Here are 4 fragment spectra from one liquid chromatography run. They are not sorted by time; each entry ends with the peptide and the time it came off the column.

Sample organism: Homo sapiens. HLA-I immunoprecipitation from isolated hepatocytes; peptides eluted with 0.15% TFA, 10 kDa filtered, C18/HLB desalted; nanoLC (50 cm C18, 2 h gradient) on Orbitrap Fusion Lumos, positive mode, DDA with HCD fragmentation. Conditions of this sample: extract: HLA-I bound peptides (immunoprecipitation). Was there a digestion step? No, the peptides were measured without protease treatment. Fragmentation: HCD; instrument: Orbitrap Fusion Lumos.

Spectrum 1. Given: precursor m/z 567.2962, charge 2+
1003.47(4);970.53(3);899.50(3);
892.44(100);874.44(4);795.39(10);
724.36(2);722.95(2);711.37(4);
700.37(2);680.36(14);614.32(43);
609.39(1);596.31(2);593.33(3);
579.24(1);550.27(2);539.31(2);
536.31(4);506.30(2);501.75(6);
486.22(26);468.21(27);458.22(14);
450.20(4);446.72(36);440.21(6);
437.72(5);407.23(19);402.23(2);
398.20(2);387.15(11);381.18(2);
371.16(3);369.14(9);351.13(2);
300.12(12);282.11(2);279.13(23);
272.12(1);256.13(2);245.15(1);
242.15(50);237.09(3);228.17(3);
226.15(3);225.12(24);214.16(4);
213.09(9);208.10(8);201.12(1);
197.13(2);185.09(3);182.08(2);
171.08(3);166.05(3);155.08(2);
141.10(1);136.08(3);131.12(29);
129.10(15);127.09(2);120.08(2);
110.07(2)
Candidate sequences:
#1 IQPDSSVKPY [high]
Fragment matches: 182.08: y1 +Y; 279.13: y2 +P; 407.23: y3 +K; 506.30: y4 +V; 593.33: y5 +S; 680.36: y6 +S; 795.39: y7 +D; 398.20: y7++; 892.44: y8 +P; 446.72: y8++; 242.15: b2 +IQ; 874.44: y8-H2O; 437.72: y8-H2O++; 1003.47: y9-NH3; 501.75: y9-H2O++; 225.12: b2-NH3; 214.16: a2; 185.09: internal PD-CO; 213.09: internal PD; 226.15: internal KP; 228.17: internal VK; 282.11: internal PDS-H2O; 300.12: internal PDS; 387.15: internal PDSS; 402.23: internal SSVK; 486.22: internal PDSSV; 614.32: internal PDSSVK; 136.08: immonium Y
tR = 40.5 min

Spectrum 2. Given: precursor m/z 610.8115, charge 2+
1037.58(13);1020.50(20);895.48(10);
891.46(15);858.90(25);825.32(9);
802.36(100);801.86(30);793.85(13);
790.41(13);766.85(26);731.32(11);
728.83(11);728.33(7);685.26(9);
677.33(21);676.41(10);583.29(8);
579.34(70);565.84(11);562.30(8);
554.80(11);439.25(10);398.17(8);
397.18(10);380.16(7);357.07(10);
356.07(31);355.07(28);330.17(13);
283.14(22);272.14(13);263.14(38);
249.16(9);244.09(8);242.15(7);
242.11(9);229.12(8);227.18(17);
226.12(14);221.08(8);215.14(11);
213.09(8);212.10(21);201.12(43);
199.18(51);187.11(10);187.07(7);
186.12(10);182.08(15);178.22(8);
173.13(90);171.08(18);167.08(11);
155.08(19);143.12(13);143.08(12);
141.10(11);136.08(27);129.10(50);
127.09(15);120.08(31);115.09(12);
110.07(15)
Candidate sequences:
#1 SLETLDNGKPF [high]
Fragment matches: 263.14: y2 +PF; 562.30: y5 +NGK; 677.33: y6 +D; 790.41: y7 +L; 891.46: y8 +T; 1020.50: y9 +E; 201.12: b2 +SL; 330.17: b3 +E; 173.13: a2; 120.08: immonium F
tR = 59.4 min

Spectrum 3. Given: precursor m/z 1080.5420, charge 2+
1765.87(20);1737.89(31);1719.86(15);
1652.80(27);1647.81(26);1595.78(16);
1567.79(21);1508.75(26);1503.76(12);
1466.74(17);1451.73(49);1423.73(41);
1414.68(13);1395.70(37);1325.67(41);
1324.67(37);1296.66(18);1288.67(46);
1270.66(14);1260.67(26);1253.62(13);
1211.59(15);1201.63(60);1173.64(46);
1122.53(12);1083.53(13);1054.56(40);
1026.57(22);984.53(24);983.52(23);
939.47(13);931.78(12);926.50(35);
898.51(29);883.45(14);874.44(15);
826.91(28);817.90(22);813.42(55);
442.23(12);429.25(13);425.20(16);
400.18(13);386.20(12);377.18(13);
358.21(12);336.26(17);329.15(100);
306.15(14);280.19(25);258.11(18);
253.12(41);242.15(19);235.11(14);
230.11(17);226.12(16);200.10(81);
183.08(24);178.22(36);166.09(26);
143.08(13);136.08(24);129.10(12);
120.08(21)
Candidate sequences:
#1 AQELAGSRIGAFSYGSGLAASF [high]
Fragment matches: 166.09: y1 +F; 253.12: y2 +S; 1503.76: y15; 1647.81: y17 +GS; 200.10: b2 +AQ; 329.15: b3 +E; 442.23: b4 +L; 813.42: b8; 926.50: b9 +I; 983.52: b10 +G; 1054.56: b11 +A; 1201.63: b12 +F; 1288.67: b13 +S; 1451.73: b14 +Y; 1508.75: b15 +G; 1595.78: b16 +S; 1652.80: b17 +G; 826.91: b17++; 1765.87: b18 +L; 883.45: b18++; 235.11: y2-H2O; 306.15: y3-H2O; 377.18: y4-H2O; 183.08: b2-NH3; 425.20: b4-NH3; 1270.66: b13-H2O; 817.90: b17-H2O++; 874.44: b18-H2O++; 898.51: a9; 1026.57: a11; 1173.64: a12; 1260.67: a13; 1423.73: a14; 1567.79: a16; 1737.89: a18; 143.08: internal AA; 230.11: internal AAS; 242.15: internal LAG; 258.11: internal QE; 120.08: immonium F; 136.08: immonium Y; 984.53: b10 13C
tR = 80.5 min

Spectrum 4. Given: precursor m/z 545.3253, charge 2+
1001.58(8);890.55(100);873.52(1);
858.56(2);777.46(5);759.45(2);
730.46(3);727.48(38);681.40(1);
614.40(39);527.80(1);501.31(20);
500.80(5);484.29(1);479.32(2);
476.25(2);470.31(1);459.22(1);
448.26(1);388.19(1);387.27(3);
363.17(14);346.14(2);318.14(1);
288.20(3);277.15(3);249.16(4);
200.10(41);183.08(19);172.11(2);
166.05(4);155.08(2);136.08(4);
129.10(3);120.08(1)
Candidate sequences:
#1 AQYLINVRL [high]
Fragment matches: 288.20: y2 +RL; 387.27: y3 +V; 501.31: y4 +N; 614.40: y5 +I; 727.48: y6 +L; 890.55: y7 +Y; 200.10: b2 +AQ; 363.17: b3 +Y; 476.25: b4 +L; 484.29: y4-NH3; 873.52: y7-NH3; 1001.58: y8-NH3; 183.08: b2-NH3; 346.14: b3-NH3; 459.22: b4-NH3; 172.11: a2; 448.26: a4; 249.16: internal YL-CO; 277.15: internal YL; 136.08: immonium Y
tR = 73.3 min